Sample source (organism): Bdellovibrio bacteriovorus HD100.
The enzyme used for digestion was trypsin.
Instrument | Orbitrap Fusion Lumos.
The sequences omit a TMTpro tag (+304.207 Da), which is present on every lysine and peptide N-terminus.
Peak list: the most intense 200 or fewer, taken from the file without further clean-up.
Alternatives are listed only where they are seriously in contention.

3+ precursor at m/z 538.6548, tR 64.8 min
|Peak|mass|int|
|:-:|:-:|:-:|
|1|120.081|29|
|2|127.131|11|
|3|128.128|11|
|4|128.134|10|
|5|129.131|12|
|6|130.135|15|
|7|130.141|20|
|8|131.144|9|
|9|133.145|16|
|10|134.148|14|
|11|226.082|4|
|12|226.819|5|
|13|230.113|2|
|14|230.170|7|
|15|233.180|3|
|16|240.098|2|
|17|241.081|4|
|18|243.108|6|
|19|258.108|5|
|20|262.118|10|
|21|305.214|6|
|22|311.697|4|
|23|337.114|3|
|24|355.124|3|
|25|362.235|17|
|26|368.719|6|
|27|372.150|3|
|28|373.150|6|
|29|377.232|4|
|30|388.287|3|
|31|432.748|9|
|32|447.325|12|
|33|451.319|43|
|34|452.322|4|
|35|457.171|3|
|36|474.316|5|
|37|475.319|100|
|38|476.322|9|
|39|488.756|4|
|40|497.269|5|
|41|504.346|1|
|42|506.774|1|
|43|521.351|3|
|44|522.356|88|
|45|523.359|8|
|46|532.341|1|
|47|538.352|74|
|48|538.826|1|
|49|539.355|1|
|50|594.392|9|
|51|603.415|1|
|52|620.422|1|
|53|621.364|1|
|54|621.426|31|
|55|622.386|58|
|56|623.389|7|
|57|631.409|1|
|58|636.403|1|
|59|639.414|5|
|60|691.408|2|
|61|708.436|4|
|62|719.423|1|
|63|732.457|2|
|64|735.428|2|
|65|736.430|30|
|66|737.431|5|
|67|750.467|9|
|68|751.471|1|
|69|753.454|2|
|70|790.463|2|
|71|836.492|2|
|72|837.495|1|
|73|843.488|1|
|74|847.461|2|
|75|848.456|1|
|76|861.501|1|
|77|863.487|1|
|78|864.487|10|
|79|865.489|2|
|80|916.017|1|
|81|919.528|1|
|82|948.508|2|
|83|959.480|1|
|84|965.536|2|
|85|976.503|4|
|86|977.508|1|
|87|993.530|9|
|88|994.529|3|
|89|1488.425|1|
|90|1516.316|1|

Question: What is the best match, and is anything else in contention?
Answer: GLFNQEVAK
Chance of being right: 0.99

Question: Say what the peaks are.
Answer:
475.319 → b2
522.356 → y2
622.386 → b3
451.319 → y1
621.426 → y3
736.430 → b4
120.081 → imm F
130.141 → reporter ion
362.235 → b1
133.145 → reporter ion
130.135 → reporter ion
134.148 → reporter ion
447.325 → a2
129.131 → reporter ion
128.128 → reporter ion
127.131 → reporter ion
128.134 → reporter ion
262.118 → int FN
864.487 → b5
476.322 → b2 iso1
131.144 → reporter ion
594.392 → a3
993.530 → b6
750.467 → y4
523.359 → y2 iso1
623.389 → b3 iso1
305.214 → intact tag
243.108 → int NQ
258.108 → int QE
737.431 → b4 iso1
708.436 → a4
452.322 → y1 iso1
976.503 → b6-NH3
372.150 → int NQE
994.529 → b6 iso1
732.457 → y4-H2O
240.098 → int QE-H2O
836.492 → a5
230.113 → int QE-CO
865.489 → b5 iso1
847.461 → b5-NH3
965.536 → a6
751.471 → y4 iso1
977.508 → b6-NH3 iso1
504.346 → y2-H2O
861.501 → y5-NH3
603.415 → y3-H2O
837.495 → a5 iso1

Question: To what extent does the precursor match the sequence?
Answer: Using the theoretical m/z of 538.6551, one obtains an error of -0.5 ppm.

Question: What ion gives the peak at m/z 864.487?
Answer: That's b5 at m/z 864.487, in other words the first 5 residues (GLFNQ), charge 1+.

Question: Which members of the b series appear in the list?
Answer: b1, b2, b3, b4, b5 and b6.

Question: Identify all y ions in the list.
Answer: y1, y2, y3 and y4.